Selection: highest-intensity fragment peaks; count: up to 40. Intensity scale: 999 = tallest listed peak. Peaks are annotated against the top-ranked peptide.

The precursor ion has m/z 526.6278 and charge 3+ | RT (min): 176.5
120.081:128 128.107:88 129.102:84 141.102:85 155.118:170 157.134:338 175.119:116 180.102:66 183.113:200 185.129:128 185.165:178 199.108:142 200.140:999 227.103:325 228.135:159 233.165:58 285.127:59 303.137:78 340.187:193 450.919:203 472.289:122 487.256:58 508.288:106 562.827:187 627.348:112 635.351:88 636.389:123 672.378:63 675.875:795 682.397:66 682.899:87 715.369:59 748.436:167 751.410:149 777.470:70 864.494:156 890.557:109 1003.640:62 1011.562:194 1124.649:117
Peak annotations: 120.081 (imm F), 175.119 (y1), 199.108 (internal PE-CO), 200.140 (a2), 227.103 (internal PE), 228.135 (b2), 340.187 (internal IPE), 450.919 (y11³⁺), 487.256 (internal PELF), 508.288 (y4), 562.827 (y9²⁺), 627.348 (y10²⁺), 636.389 (y5), 675.875 (y11²⁺), 715.369 (internal PELFLD), 751.410 (y6), 864.494 (y7), 1011.562 (y8), 1124.649 (y9)
Peptide call: NIPELFLDKYVAR
Certainty: 99%
Modifications: none
Chemical formula: C74H116N18O20
Mass error: +0.2 ppm
Share of listed intensity explained: 65%
Precursor neutral mass: 1576.862 Da
Stretches of unproven order: N1-I2, Y10-A12

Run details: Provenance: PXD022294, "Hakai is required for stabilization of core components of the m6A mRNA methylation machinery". Sampled organism(s): Drosophila melanogaster. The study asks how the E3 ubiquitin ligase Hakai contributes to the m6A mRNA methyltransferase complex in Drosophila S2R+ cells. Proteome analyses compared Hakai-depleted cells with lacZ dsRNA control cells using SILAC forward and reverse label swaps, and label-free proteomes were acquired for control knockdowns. Recorded for this sample: strain: S2R+; material: cells; genotype: control knockdown (lacZ dsRNA). Proteins were proteolysed with trypsin. MS2 spectra: HCD, acquired on Q Exactive Plus.